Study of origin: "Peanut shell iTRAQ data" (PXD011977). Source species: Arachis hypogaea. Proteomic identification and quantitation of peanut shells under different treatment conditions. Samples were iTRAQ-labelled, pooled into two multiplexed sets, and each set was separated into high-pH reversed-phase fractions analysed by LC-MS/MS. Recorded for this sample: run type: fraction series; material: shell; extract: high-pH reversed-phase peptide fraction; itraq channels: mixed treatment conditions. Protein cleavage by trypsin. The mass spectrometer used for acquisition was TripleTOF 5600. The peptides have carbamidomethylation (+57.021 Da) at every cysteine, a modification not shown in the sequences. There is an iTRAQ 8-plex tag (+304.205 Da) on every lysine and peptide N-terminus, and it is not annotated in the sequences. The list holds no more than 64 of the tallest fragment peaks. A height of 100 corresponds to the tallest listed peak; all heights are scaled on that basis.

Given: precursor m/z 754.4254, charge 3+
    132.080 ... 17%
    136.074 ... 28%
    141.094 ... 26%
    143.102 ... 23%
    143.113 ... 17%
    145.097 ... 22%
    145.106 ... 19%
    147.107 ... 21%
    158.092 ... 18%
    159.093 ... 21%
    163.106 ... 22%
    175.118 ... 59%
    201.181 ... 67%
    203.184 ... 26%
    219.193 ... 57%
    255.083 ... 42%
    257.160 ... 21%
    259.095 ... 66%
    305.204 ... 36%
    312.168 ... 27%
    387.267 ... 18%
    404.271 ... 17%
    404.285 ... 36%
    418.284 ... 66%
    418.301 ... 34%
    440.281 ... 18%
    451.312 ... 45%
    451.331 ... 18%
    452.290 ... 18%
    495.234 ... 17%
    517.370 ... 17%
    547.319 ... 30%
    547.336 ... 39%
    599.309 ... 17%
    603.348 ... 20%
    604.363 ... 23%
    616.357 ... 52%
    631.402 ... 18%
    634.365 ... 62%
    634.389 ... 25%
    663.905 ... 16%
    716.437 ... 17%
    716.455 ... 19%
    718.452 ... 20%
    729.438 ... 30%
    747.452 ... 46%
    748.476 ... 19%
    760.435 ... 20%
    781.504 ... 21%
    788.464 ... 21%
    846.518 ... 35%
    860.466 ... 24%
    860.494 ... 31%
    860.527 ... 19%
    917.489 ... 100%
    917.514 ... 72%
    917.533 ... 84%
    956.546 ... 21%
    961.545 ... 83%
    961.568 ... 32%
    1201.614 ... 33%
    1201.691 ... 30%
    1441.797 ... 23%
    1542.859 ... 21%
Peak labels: y_1 +R (175.118), y_3 +IV (387.267), y_5 +SE (603.348), y_6 +L (716.437), y_8 +GS (860.494), y_9 +G (917.514), b_1 +I (418.301), b_2 +E (547.336), b_3 +S (634.365), b_4 +L (747.452), b_5 +V (846.518), b_6 +D (961.545), y_1-NH3 (158.092), y_2-NH3 (257.160), b_3-H2O (616.357), b_4-H2O (729.438)
Proposed peptides:
#1 IESLVDVGGGLGGSLSEIVR: 0.99
Calculated monoisotopic mass: 2260.2581 Da
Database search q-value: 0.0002
Species: Arachis hypogaea